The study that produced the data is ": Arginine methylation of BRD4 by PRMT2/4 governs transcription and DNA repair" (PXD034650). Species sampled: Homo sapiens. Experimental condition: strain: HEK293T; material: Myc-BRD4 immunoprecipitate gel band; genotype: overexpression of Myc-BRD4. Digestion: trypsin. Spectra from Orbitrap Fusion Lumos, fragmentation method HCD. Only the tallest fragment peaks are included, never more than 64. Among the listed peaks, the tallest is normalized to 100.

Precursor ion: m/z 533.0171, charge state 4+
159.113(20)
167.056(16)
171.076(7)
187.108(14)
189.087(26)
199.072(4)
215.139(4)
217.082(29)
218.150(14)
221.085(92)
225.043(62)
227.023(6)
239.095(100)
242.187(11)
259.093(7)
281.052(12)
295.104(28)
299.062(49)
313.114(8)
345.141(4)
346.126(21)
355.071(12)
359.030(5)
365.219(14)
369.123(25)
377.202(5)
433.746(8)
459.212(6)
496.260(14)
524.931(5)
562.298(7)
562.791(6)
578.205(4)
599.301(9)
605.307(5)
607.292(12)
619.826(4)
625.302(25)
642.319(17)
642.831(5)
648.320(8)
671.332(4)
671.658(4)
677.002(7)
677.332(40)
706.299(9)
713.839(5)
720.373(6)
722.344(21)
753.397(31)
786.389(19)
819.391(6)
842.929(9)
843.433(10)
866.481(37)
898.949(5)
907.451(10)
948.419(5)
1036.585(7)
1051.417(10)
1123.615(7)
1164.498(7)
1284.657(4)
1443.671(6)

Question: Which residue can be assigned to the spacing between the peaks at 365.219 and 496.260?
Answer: The spacing comes out at 131.041. That corresponds to methionine (M), residue mass 131.040.

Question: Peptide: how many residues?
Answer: 18 amino acid residues.

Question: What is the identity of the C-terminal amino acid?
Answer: It is lysine (K).

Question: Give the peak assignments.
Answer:
| m/z | ion |
|---|---|
| 218.150 | y2 +AK |
| 365.219 | y3 +F |
| 496.260 | y4 +M |
| 625.302 | y5 +E |
| 753.397 | y6 +K |
| 377.202 | y6²⁺ |
| 866.481 | y7 +L |
| 433.746 | y7²⁺ |
| 1036.585 | y9 +GI |
| 1123.615 | y10 +S |
| 1443.671 | y12 +C(cam)C(cam) |
| 722.344 | y12²⁺ |
| 786.389 | y13²⁺ +K |
| 842.929 | y14²⁺ +L |
| 562.298 | y14³⁺ |
| 907.451 | y15²⁺ +Q(deam) |
| 605.307 | y15³⁺ |
| 648.320 | y16³⁺ +E |
| 677.332 | y17³⁺ +S |
| 187.108 | b2 +VS |
| 607.292 | y5-H2O |
| 898.949 | y15-NH3²⁺ |
| 159.113 | a2 |
| 346.126 | int(SEQ(deam)) |
| 459.212 | int(SEQ(deam)L) |
| 843.433 | y14²⁺+i |

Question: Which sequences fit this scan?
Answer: VSEQ(deam)LKC(cam)C(cam)SGILKEMFAK, 95%

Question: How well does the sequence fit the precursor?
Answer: m/z calculated: 533.0164. Resulting error: +1.2 ppm.

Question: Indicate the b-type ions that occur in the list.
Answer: b2.

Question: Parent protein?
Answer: Bromodomain-containing protein 4 (BRD4, O60885), residues 350 to 367.